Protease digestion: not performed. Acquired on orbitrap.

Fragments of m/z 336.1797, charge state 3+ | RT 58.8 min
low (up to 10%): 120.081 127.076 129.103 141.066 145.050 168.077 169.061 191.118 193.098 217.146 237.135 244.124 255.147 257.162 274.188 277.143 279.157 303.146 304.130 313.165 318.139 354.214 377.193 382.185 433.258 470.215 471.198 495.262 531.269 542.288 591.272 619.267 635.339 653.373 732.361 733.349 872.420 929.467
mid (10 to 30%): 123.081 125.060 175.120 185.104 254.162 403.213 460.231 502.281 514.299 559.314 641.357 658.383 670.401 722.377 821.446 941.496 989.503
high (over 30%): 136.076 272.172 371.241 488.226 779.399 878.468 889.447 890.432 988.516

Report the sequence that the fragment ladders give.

The neutral mass of the precursor (m/z 336.1797, 3+) is 1005.517 Da.

Start at 19.018 (water plus a proton) and follow the y series from the C-terminus:
y2 274.188: +255.170 = perhaps R + V (order unknown)
y3 371.241: +97.053 = P
y4 502.281: +131.040 = M
y5 658.383: +156.102 = R
y6 821.446: +163.063 = Y
y7 878.468: +57.022 = G
Remainder from the last y ion to MH+: 128.06 = Q

b ions in order from the N-terminus, measured from a proton (1.007):
b? 733.349: +732.342 = residues not identified by this step
b? 889.447: +156.098 = R
Subtract the last b ion from the whole peptide (MH+, less water): 99.07 = V

QGYRMPRV is the matched peptide, and its calculated mass is 1005.518 Da.

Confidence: very strong, 99%
Labelled peaks: 889.447 is b7; 488.226 is b4-NH3; 371.241 is y3; 136.076 is immonium Y; 878.468 is y7; 502.281 is y4; 821.446 is y6; 658.383 is y5; 254.162 is PR internal; 641.357 is y5-NH3; 872.420 is b7-NH3; 354.214 is y3-NH3; 377.193 is GYR internal; 619.267 is b5-NH3; 168.077 is b2-H2O; 257.162 is y2-NH3; 244.124 is b4-H2O(2+); 274.188 is y2; 733.349 is b6; 169.061 is b2-NH3